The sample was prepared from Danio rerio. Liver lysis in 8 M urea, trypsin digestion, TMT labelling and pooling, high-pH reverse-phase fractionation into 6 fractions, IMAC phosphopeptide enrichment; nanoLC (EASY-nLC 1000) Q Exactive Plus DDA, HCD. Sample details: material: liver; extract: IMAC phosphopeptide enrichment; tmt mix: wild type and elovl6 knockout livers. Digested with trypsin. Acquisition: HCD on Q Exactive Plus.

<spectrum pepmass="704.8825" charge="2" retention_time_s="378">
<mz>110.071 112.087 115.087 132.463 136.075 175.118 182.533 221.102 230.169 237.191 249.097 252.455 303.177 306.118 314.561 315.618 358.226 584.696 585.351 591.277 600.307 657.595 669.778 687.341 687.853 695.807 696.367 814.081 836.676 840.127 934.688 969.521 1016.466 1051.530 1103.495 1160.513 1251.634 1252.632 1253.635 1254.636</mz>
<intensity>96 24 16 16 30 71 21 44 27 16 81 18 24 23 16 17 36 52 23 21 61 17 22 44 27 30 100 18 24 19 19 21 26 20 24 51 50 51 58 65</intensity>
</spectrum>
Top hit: [TMT6plex]-QVQQQQHQR
How sure: 0.99
Mods: a TMT 6/10/11-plex tag on the N-terminus
Calculated monoisotopic mass: 1407.7534 Da
Precursor error: -2.1 ppm
Intensity explained: 31%
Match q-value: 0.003
Protein's organism: Danio rerio
Neutral mass: 1407.750 Da
Peaks accounted for:
p-NH3^2: 696.367
immonium H: 110.071
y_1: 175.118
b_1: 358.226
intact tag: 230.169
y_2: 303.177
immonium R-NH3: 112.087
b_3: 585.351
b_6: 969.521
y_8: 1051.530